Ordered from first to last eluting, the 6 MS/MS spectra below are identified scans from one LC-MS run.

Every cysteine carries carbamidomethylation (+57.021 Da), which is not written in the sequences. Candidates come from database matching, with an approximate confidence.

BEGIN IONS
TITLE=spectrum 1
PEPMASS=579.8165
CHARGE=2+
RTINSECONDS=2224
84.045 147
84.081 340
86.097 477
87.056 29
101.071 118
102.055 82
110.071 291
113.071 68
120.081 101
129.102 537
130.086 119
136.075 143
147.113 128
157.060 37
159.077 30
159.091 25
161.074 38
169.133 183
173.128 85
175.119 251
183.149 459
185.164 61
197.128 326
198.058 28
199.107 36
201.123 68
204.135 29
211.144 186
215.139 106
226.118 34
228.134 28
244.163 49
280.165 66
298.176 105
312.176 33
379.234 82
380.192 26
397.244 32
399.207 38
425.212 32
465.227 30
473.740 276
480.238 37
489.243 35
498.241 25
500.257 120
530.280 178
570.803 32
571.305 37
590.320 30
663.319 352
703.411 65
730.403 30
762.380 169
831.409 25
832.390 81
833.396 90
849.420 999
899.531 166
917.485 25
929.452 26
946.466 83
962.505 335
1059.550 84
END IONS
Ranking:
* VPISVYTSHR | 99%
Assigned peaks: 175.119: y1, 312.176: y2, 399.207: y3, 500.257: y4, 663.319: y5, 762.380: y6, 849.420: y7, 425.212: y7 2+, 962.505: y8, 1059.550: y9, 530.280: y9 2+, 197.128: b2, 397.244: b4, 831.409: y7-H2O, 832.390: y7-NH3, 379.234: b4-H2O, 169.133: a2, 570.803: precursor-H2O 2+, 571.305: precursor-NH3 2+, 173.128: int(IS-CO), 183.149: int(PI-CO), 201.123: int(IS), 211.144: int(PI), 280.165: int(PIS-H2O), 298.176: int(PIS), 86.097: imm L/I, 110.071: imm H, 136.075: imm Y

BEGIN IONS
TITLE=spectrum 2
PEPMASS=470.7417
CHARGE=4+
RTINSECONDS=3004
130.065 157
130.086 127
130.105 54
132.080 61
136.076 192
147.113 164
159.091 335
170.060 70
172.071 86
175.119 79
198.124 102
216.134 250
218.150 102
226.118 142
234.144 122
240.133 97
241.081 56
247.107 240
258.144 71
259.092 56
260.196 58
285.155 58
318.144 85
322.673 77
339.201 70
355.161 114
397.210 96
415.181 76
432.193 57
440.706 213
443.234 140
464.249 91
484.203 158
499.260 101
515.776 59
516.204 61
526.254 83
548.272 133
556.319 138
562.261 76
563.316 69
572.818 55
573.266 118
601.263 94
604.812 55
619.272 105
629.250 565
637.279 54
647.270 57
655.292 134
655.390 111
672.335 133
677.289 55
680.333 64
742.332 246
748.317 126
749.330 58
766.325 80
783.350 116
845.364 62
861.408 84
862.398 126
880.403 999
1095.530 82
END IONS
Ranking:
* VKEEWISKPQEEYSK | 99%
Assigned peaks: 147.113: y1, 234.144: y2, 397.210: y3, 526.254: y4, 655.292: y5, 783.350: y6, 880.403: y7, 440.706: y7 2+, 1095.530: y9, 548.272: y9 2+, 604.812: y10 2+, 672.335: b5, 130.086: y1-NH3, 216.134: y2-H2O, 637.279: y5-H2O, 766.325: y6-NH3, 862.398: y7-H2O, 432.193: y7-NH3 2+, 339.201: b3-H2O, 198.124: int(PQ-CO), 226.118: int(PQ), 240.133: int(KE-H2O), 241.081: int(EE-H2O), 258.144: int(KE), 259.092: int(EE), 355.161: int(PQE), 484.203: int(PQEE), 573.266: int(KEEW), 647.270: int(PQEEY), 136.076: imm Y, 159.091: imm W

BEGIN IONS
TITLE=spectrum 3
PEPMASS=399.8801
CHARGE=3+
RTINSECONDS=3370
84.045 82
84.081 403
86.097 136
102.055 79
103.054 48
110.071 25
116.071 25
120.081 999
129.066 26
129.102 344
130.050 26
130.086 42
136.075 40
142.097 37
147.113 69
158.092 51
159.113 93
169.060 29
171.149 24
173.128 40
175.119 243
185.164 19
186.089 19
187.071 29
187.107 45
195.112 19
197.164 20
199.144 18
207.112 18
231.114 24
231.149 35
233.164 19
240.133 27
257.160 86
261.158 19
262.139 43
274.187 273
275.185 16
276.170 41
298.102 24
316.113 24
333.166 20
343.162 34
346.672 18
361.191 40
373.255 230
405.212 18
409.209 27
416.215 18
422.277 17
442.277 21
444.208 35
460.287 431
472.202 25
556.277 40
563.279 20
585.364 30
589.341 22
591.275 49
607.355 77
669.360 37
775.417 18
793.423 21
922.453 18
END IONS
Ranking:
* FKEGEFSVVR | 99%
Assigned peaks: 175.119: y1, 274.187: y2, 373.255: y3, 460.287: y4, 607.355: y5, 793.423: y7, 922.453: y8, 276.170: b2, 405.212: b3, 591.275: b5, 158.092: y1-NH3, 257.160: y2-NH3, 442.277: y4-H2O, 589.341: y5-H2O, 563.279: a5, 159.113: int(SV-CO), 169.060: int(EG-H2O), 171.149: int(VV-CO), 187.071: int(EG), 187.107: int(SV), 199.144: int(VV), 298.102: int(EGE-H2O), 316.113: int(EGE), 444.208: int(KEGE), 84.045: imm E-H2O, 84.081: imm K-NH3, 102.055: imm E, 120.081: imm F

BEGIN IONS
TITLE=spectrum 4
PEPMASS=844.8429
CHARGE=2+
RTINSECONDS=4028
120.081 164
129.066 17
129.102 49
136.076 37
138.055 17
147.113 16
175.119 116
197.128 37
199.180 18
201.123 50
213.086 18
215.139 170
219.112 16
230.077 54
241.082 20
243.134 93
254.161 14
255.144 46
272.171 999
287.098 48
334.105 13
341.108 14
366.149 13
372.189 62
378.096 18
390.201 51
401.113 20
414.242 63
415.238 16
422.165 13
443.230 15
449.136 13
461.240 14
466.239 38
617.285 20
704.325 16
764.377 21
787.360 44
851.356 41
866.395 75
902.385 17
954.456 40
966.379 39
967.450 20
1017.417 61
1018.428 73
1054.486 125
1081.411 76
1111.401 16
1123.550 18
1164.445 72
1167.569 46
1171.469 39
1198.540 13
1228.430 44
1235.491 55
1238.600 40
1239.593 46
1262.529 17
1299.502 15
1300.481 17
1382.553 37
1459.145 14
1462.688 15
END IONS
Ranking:
* EIFAM(+15.99)DDM(+15.99)SETDPR | 99%
Assigned peaks: 175.119: y1, 272.171: y2, 617.285: y5, 704.325: y6, 851.356: y7, 966.379: y8, 1081.411: y9, 1228.430: y10, 1299.502: y11, 243.134: b2, 390.201: b3, 461.240: b4, 254.161: y2-H2O, 255.144: y2-NH3, 787.360: y7-CH4SO, 902.385: y8-CH4SO, 1017.417: y9-CH4SO, 1164.445: y10-CH4SO, 1235.491: y11-CH4SO, 1382.553: y12-CH4SO, 372.189: b3-H2O, 443.230: b4-H2O, 215.139: a2, 213.086: int(DP), 219.112: int(FA), 334.105: int(AM(+15.99)D), 366.149: int(FAM(+15.99)), 378.096: int(M(+15.99)DD), 449.136: int(AM(+15.99)DD), 120.081: imm F, 1018.428: y9-CH4SO isotope

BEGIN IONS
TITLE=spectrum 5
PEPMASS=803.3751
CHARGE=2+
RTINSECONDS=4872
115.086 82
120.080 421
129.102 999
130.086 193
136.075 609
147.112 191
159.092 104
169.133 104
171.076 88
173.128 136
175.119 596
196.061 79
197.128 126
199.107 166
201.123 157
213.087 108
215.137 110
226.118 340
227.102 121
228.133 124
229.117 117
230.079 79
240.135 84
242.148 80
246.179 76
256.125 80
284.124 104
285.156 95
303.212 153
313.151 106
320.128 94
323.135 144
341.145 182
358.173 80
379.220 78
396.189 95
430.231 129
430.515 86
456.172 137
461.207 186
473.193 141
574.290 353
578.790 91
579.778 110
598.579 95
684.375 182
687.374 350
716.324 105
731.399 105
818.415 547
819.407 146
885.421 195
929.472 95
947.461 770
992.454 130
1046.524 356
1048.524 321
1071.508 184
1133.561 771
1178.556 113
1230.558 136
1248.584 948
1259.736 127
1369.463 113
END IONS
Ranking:
* DNKDSVEMIIGNDR | 90%
Assigned peaks: 175.119: y1, 461.207: y4, 574.290: y5, 687.374: y6, 818.415: y7, 947.461: y8, 1046.524: y9, 1133.561: y10, 1248.584: y11, 230.079: b2, 358.173: b3, 473.193: b4, 716.324: b13 2+, 1230.558: y11-H2O, 341.145: b3-NH3, 456.172: b4-NH3, 201.123: int(VE-CO), 229.117: int(VE), 285.156: int(IGN), 430.231: int(KDSV)

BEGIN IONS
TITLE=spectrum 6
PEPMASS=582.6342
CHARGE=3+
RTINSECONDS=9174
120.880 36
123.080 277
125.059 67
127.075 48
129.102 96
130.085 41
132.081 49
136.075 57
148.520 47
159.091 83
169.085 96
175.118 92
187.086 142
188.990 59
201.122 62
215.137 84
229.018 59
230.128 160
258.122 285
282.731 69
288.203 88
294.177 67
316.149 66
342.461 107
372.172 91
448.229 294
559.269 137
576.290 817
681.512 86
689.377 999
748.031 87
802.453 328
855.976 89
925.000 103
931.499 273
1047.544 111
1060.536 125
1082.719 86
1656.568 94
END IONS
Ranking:
* AWLSDLEEIIQCLR | 99%
Assigned peaks: 175.118: y1, 288.203: y2, 448.229: y3, 576.290: y4, 689.377: y5, 802.453: y6, 931.499: y7, 1060.536: y8, 258.122: b2, 559.269: y4-NH3, 230.128: a2, 201.122: int(LS), 316.149: int(LSD), 372.172: int(LEE), 159.091: imm W

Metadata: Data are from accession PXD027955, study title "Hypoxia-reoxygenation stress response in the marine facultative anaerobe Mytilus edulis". The sample was sourced from Mytilus edulis. The study tests how isolated mitochondria of the blue mussel respond to acute hypoxia-reoxygenation stress (10 min anoxia then 15 min reoxygenation) compared with normoxic controls. Enriched mitochondrial phosphoproteins were analysed by label-free LC-MS/MS in five biological replicates per condition. Sample conditions: material: digestive gland mitochondria; extract: phosphoprotein enrichment; treatment: hypoxia-reoxygenation (10 min anoxia, 15 min reoxygenation). Peptides were produced with trypsin as the protease. The experiment used Q Exactive as its mass spectrometer.